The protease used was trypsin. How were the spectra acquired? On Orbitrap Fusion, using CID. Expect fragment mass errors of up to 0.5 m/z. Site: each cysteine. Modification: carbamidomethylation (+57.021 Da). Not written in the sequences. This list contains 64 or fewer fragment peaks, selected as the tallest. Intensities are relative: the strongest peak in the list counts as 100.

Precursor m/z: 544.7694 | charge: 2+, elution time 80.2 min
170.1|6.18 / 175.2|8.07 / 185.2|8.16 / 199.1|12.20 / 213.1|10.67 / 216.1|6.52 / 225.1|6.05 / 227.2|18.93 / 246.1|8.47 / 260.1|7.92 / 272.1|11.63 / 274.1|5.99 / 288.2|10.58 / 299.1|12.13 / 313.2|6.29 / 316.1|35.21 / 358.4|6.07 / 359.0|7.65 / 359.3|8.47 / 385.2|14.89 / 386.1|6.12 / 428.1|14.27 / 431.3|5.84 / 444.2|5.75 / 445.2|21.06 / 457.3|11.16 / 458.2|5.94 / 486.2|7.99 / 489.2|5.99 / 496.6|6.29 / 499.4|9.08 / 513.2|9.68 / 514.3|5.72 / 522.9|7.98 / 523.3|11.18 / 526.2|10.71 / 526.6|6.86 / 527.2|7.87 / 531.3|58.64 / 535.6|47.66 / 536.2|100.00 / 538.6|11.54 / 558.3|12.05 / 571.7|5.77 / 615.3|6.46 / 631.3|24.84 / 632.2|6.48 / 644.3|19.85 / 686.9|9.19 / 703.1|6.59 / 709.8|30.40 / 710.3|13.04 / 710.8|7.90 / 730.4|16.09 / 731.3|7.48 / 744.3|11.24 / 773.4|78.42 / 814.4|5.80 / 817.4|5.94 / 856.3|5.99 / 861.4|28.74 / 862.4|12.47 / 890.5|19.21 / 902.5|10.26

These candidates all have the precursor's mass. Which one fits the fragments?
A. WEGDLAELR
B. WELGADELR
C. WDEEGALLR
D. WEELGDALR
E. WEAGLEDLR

Selected: D, WEELGDALR. Matching the b and y ions to the spectrum gives 6 for A, 6 for B, 4 for C, 12 for D and 6 for E.

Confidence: very strong, 99%
Peak labels: 175.2 y1, 288.2 y2 or a2, 316.1 b2, 359.3 y3, 445.2 b3, 457.3 y4-NH3, 531.3 y5, 535.6 prec-H2O 2+, 558.3 b4, 615.3 b5, 644.3 y6, 730.4 b6, 731.3 b6 M+1, 773.4 y7, 902.5 y8